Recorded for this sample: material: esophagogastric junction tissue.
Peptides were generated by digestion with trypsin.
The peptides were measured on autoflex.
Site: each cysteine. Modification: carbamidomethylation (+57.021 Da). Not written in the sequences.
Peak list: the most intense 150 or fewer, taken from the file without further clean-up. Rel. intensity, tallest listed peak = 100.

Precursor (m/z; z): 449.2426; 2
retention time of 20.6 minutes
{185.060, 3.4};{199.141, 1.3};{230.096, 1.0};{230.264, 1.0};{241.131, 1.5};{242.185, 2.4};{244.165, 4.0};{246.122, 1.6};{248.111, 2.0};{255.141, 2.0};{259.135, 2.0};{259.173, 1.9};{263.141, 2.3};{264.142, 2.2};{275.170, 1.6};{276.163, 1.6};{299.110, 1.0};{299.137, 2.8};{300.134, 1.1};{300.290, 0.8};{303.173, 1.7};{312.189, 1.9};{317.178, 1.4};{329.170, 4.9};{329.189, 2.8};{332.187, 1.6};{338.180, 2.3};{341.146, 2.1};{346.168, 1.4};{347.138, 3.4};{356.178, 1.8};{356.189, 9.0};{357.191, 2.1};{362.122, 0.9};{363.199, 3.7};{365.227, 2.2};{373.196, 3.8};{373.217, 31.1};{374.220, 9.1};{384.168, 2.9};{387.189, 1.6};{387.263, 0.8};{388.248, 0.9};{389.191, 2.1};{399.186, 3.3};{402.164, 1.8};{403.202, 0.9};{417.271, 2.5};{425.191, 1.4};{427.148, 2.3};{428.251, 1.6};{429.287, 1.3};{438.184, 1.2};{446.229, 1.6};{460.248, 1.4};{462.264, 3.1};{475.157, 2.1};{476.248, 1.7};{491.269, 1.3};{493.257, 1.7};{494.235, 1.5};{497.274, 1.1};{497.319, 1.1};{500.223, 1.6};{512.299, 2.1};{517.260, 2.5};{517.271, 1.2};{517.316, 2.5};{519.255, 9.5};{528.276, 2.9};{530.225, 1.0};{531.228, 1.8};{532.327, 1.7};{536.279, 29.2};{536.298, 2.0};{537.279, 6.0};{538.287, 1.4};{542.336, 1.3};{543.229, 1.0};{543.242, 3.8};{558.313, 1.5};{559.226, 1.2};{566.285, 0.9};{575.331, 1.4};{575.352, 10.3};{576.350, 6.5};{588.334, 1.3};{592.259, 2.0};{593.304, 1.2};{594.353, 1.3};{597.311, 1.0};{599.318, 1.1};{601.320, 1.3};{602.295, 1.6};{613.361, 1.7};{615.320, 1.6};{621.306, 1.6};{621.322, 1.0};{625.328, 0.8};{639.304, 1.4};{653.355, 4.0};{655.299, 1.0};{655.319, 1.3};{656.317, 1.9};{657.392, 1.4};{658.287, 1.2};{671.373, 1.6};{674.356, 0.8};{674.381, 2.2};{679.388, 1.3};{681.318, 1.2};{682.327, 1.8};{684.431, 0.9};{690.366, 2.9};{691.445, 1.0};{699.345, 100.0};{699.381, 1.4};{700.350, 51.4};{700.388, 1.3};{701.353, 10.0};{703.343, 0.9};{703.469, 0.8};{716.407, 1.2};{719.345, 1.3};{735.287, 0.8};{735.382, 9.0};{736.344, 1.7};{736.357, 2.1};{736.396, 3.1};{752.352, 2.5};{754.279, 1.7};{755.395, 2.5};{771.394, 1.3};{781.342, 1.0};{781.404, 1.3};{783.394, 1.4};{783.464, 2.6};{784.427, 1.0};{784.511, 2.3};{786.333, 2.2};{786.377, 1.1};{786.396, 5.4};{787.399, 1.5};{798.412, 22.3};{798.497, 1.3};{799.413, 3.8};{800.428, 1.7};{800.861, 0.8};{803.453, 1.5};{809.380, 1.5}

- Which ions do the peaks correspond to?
  276.163 y2 +TR; 373.217 y3 +P; 536.279 y4 +Y; 699.345 y5 +Y; 798.412 y6 +V; 199.141 b2 +VV; 259.135 y2-NH3; 356.189 y3-NH3; 519.255 y4-NH3; 681.318 y5-H2O; 682.327 y5-NH3; 357.191 y3-NH3 isotope; 374.220 y3 isotope; 537.279 y4 isotope; 700.350 y5 isotope; 701.353 y5 2nd isotope; 799.413 y6 isotope

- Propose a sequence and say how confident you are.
  VVYYPTR
Probability: 99%
Could also be: none close